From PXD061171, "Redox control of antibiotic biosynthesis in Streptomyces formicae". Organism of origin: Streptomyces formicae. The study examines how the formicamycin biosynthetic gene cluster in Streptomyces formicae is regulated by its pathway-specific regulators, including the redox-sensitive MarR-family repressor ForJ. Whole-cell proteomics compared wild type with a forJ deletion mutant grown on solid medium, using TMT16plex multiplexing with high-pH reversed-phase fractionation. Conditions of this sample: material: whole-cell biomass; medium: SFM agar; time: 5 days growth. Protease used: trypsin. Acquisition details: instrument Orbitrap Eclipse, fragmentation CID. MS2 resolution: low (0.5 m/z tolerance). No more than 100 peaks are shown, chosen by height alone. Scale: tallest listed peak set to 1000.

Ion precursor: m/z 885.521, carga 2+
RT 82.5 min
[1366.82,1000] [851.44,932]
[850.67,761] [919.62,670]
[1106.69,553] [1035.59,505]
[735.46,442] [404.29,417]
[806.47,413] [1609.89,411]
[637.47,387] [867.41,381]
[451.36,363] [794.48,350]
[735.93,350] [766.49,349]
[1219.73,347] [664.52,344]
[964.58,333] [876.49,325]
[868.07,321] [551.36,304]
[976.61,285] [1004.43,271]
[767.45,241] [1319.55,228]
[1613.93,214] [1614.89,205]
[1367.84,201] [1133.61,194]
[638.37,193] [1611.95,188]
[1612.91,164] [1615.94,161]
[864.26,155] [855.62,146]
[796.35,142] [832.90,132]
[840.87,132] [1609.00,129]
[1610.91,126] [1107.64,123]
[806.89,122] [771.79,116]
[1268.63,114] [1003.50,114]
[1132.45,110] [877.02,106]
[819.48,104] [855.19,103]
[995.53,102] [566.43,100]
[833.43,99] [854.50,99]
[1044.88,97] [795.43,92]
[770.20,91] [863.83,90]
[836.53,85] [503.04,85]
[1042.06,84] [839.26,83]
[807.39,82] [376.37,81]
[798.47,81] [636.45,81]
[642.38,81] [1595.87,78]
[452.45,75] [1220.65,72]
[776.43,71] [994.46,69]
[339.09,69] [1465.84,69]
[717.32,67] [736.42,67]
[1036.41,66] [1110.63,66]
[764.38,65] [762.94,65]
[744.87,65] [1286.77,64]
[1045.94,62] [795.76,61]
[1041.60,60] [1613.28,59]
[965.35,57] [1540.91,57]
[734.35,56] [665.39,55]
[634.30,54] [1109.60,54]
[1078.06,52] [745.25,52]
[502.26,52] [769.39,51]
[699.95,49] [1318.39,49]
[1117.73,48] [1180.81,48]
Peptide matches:
1. [TMTpro]-VFLAALGPAAAHTAR (99%)
Calculated mass: 1769.0273 Da
Intensity explained: 46%
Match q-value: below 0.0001
Protein: Methylmalonyl-CoA mutase (KY5_0405, A0A291Q1M1)
Position in protein: 499-513
Protein's organism: Streptomyces formicae
Measured neutral mass: 1769.027 Da
Residues whose order the peaks leave open: P8-A11, H12-T13
What each peak is: 376.37: a1; 404.29: b1; 551.36: b2; 636.45: a3; 664.52: b3; 665.39: b3 13C; 735.46: b4; 762.94: b13²⁺; 776.43: y8-H2O; 794.48: y8; 795.43: y8 13C; 798.47: b14²⁺; 806.47: b5; 833.43: y9-H2O; 851.44: y9; 876.49: precursor-H2O²⁺; 919.62: b6; 964.58: y10; 976.61: b7; 1035.59: y11; 1036.41: y11 13C; 1106.69: y12; 1107.64: y12 13C; 1219.73: y13; 1220.65: y13 13C; 1286.77: b11; 1366.82: y14; 1367.84: y14 13C; 1595.87: b14